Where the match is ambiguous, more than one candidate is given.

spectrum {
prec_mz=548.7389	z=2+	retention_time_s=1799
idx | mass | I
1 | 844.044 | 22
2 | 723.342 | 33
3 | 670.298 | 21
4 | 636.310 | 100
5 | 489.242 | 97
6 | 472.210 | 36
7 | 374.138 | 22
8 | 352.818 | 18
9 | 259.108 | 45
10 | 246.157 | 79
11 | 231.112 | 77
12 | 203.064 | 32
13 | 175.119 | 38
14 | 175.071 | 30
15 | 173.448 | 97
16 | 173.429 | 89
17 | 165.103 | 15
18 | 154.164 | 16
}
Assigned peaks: 175.119 is y1 +R, 246.157 is y2 +A, 489.242 is y4 +NE, 636.310 is y5 +F, 723.342 is y6 +S, 259.108 is b2 +[Gln->pyro-Glu]-QF, 374.138 is b3 +D, 472.210 is y4-NH3, 231.112 is a2, 175.071 is internal-DS-CO, 203.064 is internal-DS
ID: [Gln->pyro-Glu]-QFDSFNEAR [99%]
Mods: cyclisation to pyroglutamate on the N-terminus
Monoisotopic mass: 1095.4621 Da
Mass error: +1.0 ppm
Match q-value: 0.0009
Species: Clostridioides difficile
Measured neutral mass: 1095.463 Da
Stretches of unproven order: Q1-F2, N6-E7

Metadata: The biological source of the sample is Clostridioides difficile 630. Recorded for this sample: strain: 630; material: cell lysate; extract: RNA-bait pull-down eluate (streptavidin beads). The enzyme used for digestion was trypsin. MS instrument: Orbitrap Fusion | fragmentation: HCD.